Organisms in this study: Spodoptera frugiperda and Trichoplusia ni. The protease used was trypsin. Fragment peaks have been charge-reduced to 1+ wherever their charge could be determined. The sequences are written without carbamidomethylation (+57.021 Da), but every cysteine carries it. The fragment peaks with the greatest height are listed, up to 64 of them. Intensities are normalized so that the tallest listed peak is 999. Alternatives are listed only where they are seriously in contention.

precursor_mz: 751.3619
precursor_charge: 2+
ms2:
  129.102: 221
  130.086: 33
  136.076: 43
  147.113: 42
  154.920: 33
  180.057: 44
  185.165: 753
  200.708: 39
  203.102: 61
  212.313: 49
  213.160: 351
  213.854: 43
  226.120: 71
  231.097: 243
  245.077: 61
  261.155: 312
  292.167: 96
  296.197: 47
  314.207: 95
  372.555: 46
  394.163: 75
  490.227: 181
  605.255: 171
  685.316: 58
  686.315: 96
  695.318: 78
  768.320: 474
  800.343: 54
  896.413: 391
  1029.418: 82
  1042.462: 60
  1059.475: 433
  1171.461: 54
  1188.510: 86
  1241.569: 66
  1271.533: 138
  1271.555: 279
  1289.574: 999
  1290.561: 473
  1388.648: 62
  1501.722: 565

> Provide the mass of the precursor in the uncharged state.
Mass (neutral) 1500.709 Da, computed as (m/z − 1.00728) × 2.

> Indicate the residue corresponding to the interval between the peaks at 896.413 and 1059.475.
Taking the difference yields 163.062, in agreement with tyrosine (Y), residue mass 163.063.

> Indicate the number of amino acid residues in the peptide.
Residue count: 12.

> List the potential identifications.
  IVTEYKYDNDNK, probability 99%

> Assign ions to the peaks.
- 129.102: y1-H2O
- 130.086: y1-NH3
- 136.076: Y immonium
- 147.113: y1
- 185.165: a2
- 203.102: internal TE-CO
- 213.160: b2
- 231.097: internal TE
- 261.155: y2
- 292.167: internal YK
- 296.197: b3-H2O
- 314.207: b3
- 394.163: internal TEY
- 490.227: y4
- 605.255: y5
- 686.315: y11-NH3++
- 768.320: y6
- 896.413: y7
- 1042.462: y8-NH3
- 1059.475: y8
- 1188.510: y9
- 1241.569: b10
- 1271.555: y10-H2O
- 1289.574: y10
- 1388.648: y11
- 1501.722: p

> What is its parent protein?
Eukaryotic translation initiation factor 3 subunit G (LOC118281627, A0A9R0DK98, Spodoptera frugiperda), residues 35 to 46 (other genes whose proteins hold it: 1).

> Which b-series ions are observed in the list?
b2, b3 and b10.

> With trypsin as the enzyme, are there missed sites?
1 (after K6).